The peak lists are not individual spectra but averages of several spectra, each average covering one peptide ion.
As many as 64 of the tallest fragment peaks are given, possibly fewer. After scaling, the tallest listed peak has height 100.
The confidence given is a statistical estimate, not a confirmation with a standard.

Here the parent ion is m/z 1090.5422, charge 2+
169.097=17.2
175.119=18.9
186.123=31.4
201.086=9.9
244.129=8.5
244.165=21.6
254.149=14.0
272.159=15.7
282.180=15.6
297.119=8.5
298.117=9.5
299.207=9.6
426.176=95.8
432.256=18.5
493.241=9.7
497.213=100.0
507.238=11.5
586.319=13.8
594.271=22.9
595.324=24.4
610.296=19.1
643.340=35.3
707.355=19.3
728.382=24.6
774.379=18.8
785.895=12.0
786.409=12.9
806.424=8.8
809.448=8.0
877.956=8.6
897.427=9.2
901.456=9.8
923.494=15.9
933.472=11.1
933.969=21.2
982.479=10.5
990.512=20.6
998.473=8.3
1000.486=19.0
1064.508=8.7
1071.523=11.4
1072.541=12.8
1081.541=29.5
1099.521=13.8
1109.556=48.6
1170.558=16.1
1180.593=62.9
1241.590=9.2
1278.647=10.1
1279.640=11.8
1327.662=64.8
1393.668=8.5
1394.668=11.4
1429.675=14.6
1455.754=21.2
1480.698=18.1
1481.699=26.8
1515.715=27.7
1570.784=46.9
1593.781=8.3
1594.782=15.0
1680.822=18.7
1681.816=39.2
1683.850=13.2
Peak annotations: 175.119 (y1) | 432.256 (y4) | 595.324 (y5) | 809.448 (y7) | 923.494 (y8) | 1109.556 (y10) | 1180.593 (y11) | 1327.662 (y12) | 1455.754 (y13) | 728.382 (y13 2+) | 1570.784 (y14) | 785.895 (y14 2+) | 877.956 (y16 2+) | 298.117 (b2) | 426.176 (b3) | 497.213 (b4) | 610.296 (b5) | 1000.486 (b8) | 1071.523 (b9) | 933.472 (y17-NH3 2+) | 982.479 (b8-H2O) | 1081.541 (precursor-H2O 2+) | 244.129 (int(DK)) | 786.409 (y14 2+ iso1) | 933.969 (y17-NH3 2+ iso1) | 1072.541 (b9 iso1)
Shortlist: {"Q(pyro)WQAIDKFAGENTIYGSIR": "99%"}
Molecular formula: C99H146N26O30
Protein: Sulfite reductase [NADPH] hemoprotein beta-component (cysI, P17846)
Position in protein: 95-113
Protein's organism: Escherichia coli
Order not fixed by the main ion series: Q1-W2, G10-E11, T13-I14, G16-I18

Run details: Species: Escherichia coli. Frag. method: HCD.